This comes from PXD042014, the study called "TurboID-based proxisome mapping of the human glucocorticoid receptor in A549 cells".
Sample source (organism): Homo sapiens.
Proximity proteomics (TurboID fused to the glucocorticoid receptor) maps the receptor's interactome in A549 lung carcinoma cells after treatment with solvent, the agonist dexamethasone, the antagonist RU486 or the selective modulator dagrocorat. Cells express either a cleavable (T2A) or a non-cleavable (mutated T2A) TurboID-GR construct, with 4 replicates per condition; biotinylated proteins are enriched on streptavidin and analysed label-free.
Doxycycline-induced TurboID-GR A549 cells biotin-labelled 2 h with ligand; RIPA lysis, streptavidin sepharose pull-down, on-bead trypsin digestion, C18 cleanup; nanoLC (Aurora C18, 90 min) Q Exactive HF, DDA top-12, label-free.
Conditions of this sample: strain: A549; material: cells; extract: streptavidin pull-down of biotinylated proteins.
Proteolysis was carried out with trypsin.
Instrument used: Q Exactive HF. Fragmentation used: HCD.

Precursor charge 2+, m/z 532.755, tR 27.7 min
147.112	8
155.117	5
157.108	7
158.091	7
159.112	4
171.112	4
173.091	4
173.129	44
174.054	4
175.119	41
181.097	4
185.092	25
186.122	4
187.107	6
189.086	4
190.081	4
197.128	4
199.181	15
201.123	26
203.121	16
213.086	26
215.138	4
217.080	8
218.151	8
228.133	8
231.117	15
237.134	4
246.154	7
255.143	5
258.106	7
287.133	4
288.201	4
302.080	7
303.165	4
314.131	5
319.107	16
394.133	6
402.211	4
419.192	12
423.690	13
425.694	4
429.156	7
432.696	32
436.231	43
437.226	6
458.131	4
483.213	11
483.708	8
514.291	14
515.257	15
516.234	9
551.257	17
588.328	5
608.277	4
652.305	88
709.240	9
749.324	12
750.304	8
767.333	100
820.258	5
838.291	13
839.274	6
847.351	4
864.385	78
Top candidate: VTPDTDW[Trp->Kynurenin]AR (fairly high)
Matched intensity: 65%
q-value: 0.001
Precursor neutral mass: 1063.495 Da
Peak annotations: 767.33 is y6, 652.31 is y5, 864.39 is y7, 173.13 is a2, 436.23 is y3, 175.12 is y1, 432.70 is y7++, 213.09 is internal PD, 201.12 is b2, 185.09 is internal PD-CO, 551.26 is y4, 423.69 is y7-H2O++, 749.32 is y6-H2O, 750.30 is y6-NH3, 217.08 is internal DT, 158.09 is y1-NH3, 157.11 is y1-H2O, 246.15 is y2, 847.35 is y7-NH3, 189.09 is internal DT-CO